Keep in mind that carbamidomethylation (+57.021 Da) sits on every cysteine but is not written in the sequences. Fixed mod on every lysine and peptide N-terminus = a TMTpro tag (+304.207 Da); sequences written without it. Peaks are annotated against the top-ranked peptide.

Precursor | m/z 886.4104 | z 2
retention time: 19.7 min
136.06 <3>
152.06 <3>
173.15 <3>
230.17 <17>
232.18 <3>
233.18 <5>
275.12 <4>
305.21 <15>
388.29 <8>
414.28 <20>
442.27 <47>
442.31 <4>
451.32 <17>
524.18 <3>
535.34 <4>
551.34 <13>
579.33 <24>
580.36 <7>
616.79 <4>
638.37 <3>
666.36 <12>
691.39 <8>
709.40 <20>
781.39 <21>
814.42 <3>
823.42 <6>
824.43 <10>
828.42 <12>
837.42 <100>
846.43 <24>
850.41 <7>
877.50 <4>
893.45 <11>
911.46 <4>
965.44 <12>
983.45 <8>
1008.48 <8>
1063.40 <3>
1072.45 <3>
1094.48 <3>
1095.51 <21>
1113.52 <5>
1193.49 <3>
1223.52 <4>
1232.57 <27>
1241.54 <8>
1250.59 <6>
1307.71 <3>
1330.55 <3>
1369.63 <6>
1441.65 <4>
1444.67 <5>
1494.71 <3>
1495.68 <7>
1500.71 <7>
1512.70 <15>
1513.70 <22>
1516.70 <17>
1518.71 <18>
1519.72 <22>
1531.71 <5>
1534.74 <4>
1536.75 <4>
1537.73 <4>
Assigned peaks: 837.42 [precursor-H3PO4^2], 442.27 [b1], 1232.57 [y8-H3PO4], 579.33 [b2], 781.39 [b4], 1095.51 [y7-H3PO4], 414.28 [a1], 709.40 [y3], 451.32 [y1], 305.21 [intact tag], 551.34 [a2], 965.44 [b6-H3PO4], 666.36 [b3], 893.45 [y5-H3PO4], 824.43 [y4], 1008.48 [y6-H3PO4], 691.39 [y3-H2O], 580.36 [y2], 850.41 [b5-H3PO4], 1223.52 [b8-H3PO4], 616.79 [y8-H3PO4^2], 1094.48 [b7-H3PO4], 638.37 [a3], 1193.49 [y7], 1330.55 [y8]
Proposed peptides:
1) HHSDS(ph)DEEK (confidence 0.99)
PTMs: phosphorylation on S5; Formula: C58[13C]14H113N16[15N]4O29P; Monoisotopic mass: 1770.8071 Da; Cleavages seen: 8 of 8; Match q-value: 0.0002; Protein match: Zinc finger CCCH domain-containing protein 4 (ZC3H4, Q9UPT8); Residues: 90-98; Protein's organism: Homo sapiens; Precursor neutral mass: 1770.806 Da

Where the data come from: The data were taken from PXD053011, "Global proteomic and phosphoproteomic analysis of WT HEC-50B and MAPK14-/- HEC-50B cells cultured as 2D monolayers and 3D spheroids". organism=Homo sapiens. Sample details: strain: HEC-50B; material: cells; time: 12 days culture; extract: phosphopeptides (Fe-NTA enrichment); mixed conditions: wild type and MAPK14 knockout, 2D monolayer and 3D spheroid; fraction: 4. Cleaved with trypsin. Measured on Orbitrap Exploris 480 (HCD).